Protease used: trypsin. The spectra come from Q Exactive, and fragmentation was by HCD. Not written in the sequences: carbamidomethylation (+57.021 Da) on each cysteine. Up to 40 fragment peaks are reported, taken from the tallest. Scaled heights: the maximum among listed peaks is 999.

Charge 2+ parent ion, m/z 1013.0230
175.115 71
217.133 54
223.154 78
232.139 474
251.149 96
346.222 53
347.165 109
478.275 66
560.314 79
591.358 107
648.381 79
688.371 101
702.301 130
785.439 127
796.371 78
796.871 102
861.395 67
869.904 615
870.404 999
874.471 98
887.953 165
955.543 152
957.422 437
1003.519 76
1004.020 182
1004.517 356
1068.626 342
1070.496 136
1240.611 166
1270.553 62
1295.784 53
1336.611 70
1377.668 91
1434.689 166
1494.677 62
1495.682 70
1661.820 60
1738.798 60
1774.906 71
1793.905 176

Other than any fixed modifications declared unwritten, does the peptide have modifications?
Yes. To be listed: deamidation on N17.

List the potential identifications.
HILNLGHGILPGTPEEN(deam)GR
Probability correct: 99%

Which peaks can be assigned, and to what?
223.154 (a2) | 232.139 (y2) | 251.149 (b2) | 346.222 (b3-H2O) | 347.165 (y3) | 478.275 (b4) | 591.358 (b5) | 648.381 (b6) | 702.301 (y6) | 785.439 (b7) | 887.953 (y17++) | 955.543 (b9) | 957.422 (y9) | 1004.020 (p-H2O++) | 1004.517 (p-NH3++) | 1068.626 (b10) | 1240.611 (y12) | 1377.668 (y13) | 1434.689 (y14) | 1661.820 (y16) | 1774.906 (y17) | 1793.905 (b17)

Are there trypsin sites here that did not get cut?
None were missed.

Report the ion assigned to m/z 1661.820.
The peak at m/z 1661.820 is the ion y16, which here means the last 16 residues (NLGHGILPGTPEENGR), charge 1+.

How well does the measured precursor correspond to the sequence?
The error is -6.2 ppm, given a calculated m/z of 1013.0292.

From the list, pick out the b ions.
b2, b4, b5, b6, b7, b9, b10 and b17.